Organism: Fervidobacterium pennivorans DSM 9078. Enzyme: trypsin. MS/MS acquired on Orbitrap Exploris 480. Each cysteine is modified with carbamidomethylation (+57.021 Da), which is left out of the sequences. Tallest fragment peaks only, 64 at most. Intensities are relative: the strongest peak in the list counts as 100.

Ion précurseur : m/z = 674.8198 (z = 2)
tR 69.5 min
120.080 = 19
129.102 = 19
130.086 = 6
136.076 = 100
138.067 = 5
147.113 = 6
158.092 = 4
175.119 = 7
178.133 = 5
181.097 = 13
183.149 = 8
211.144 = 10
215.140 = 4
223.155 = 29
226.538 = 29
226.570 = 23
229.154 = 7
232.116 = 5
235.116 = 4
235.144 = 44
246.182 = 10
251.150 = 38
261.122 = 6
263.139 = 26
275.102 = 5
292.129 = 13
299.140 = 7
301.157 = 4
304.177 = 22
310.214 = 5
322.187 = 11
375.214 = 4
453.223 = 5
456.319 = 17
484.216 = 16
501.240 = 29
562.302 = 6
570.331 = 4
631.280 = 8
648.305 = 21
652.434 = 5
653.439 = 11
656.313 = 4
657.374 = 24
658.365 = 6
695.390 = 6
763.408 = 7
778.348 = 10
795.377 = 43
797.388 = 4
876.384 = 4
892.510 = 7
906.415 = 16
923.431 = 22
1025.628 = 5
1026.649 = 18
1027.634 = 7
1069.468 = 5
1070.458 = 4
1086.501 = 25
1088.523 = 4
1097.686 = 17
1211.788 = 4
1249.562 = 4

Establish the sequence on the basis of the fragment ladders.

The neutral mass is 1347.625 Da for the 2+ precursor at m/z 674.8198.

From a start of water plus a proton (19.018), the y ions read from the C-terminal end:
y ion 501.240: +482.222 = a stretch of undetermined residues
y ion 648.305: +147.065 = F
y ion 795.377: +147.072 = F
y ion 923.431: +128.054 = Q
y ion 1086.501: +163.070 = Y
y ion 1249.562: +163.061 = Y
Interval from the last y ion to the full peptide (MH+): 99.07 = V

These steps get as far as VYYQFF{482.222}, leaving the gaps open.

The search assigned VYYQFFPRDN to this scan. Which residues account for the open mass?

482.222 Da is PRDN, whose residues add up to 482.224.
The peptide's calculated mass is 1347.625 Da.

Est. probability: 0.99
Annotation: 120.080 -> imm. F, 136.076 -> imm. Y, 235.144 -> a2, 263.139 -> b2, 292.129 -> int YQ, 453.223 -> y7-H2O^2+, 484.216 -> y4-NH3, 501.240 -> y4, 631.280 -> y5-NH3, 648.305 -> y5, 778.348 -> y6-NH3, 795.377 -> y6, 906.415 -> y7-NH3, 923.431 -> y7, 1069.468 -> y8-NH3, 1086.501 -> y8, 1249.562 -> y9